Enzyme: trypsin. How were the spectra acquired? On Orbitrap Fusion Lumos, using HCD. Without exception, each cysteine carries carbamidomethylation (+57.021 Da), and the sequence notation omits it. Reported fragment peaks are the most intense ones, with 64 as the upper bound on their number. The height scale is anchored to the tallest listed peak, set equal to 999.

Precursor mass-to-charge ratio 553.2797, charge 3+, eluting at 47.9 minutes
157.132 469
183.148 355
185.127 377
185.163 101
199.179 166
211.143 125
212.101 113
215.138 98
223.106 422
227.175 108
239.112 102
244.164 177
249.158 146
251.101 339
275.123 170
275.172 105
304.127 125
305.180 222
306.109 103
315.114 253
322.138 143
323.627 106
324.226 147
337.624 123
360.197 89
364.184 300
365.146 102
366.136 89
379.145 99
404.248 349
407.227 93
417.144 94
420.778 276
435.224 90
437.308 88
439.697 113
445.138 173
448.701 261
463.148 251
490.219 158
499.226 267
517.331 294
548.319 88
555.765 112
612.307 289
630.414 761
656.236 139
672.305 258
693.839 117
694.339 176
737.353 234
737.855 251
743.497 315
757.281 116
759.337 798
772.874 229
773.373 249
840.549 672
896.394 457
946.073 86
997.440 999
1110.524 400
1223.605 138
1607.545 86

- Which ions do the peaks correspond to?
  997.440 [y8], 759.337 [y6], 157.132 [a2], 896.394 [y7], 223.106 [SY-CO internal], 1110.524 [y9], 185.127 [b2], 251.101 [SY internal], 364.184 [SYL internal], 612.307 [y10++], 499.226 [y8++], 448.701 [y7++], 672.305 [y5], 737.855 [y12++ isotope], 773.373 [y13++ isotope], 737.353 [y12++], 772.874 [y13++], 244.164 [a3], 694.339 [y11++ isotope], 199.179 [LI-CO internal], 490.219 [y8-H2O++], 322.138 [ASY internal], 1223.605 [y10], 304.127 [ASY-H2O internal], 693.839 [y11++], 439.697 [y7-H2O++], 555.765 [y9++], 227.175 [LI internal], 239.112 [TH internal], 215.138 [IT internal], 407.227 [a4], 435.224 [b4]

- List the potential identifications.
  LASYLITHSGNYRY
Est. probability: 0.99